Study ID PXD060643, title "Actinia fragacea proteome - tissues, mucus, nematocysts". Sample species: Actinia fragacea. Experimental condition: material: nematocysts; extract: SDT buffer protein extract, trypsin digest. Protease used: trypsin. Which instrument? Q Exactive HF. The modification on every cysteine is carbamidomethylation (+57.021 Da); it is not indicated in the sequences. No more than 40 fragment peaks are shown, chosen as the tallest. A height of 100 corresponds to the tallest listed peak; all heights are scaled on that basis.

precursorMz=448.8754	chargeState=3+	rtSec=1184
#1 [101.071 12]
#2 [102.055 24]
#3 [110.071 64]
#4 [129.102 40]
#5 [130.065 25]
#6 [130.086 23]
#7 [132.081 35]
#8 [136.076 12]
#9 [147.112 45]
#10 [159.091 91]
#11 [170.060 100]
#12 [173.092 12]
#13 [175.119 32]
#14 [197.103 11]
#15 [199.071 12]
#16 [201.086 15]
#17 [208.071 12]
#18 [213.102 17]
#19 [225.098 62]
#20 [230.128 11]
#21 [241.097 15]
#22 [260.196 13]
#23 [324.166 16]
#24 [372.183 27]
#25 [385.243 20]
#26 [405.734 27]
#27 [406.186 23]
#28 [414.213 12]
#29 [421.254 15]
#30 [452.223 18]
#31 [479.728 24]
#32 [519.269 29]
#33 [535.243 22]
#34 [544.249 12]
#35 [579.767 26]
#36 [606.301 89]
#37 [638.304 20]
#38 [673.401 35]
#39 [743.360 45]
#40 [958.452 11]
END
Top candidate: WAESQHSLACR
Estimated probability: 0.99
Modifications: only the fixed ones
Molecular formula: C56H85N19O18S
Theoretical neutral mass: 1343.6041 Da
Error: +0.2 ppm
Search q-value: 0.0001
Residues whose order the peaks leave open: S4-Q5, A9-C10
Peak identities: 175.119 = y1 | 406.186 = y3 | 519.269 = y4 | 606.301 = y5 | 743.360 = y6 | 372.183 = y6²⁺ | 958.452 = y8 | 479.728 = y8²⁺ | 544.249 = y9²⁺ | 579.767 = y10²⁺ | 535.243 = y9-H2O²⁺ | 230.128 = a2 | 173.092 = int AE-CO | 197.103 = int HS-CO | 201.086 = int AE | 225.098 = int HS | 101.071 = Imm-Q | 102.055 = Imm-E | 110.071 = Imm-H | 159.091 = Imm-W